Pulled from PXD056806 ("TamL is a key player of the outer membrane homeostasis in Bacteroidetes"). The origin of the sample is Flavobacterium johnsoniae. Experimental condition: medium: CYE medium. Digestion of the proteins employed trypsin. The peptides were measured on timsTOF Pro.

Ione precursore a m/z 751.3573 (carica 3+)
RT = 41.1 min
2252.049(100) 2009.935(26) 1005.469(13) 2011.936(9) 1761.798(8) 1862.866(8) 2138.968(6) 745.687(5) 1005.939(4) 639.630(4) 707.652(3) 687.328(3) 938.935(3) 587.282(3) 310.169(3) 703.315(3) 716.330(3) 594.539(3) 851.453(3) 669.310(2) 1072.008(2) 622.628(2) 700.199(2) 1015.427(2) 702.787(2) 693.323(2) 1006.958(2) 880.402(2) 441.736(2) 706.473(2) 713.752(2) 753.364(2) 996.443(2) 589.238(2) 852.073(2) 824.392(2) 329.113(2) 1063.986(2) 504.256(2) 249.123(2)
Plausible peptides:
1. LEFTDNKPNADKYENYYK 90%
Modifications: none
Elemental formula: C102H146N24O34
Theoretical neutral mass: 2251.0433 Da
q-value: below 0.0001
From protein: Uncharacterized protein (SAMN05444388_103183, A0A1M5KRD3)
Peak labels: y4 (587.282); y5 (716.330); y14 (1761.798); y15 (1862.866); y16 (2009.935); y16^2 (1005.469); y17 (2138.968); b12^2 (687.328); y16-18^2 (996.443); b14-18^2 (824.392); precursor-17^3 (745.687); precursor (2252.049)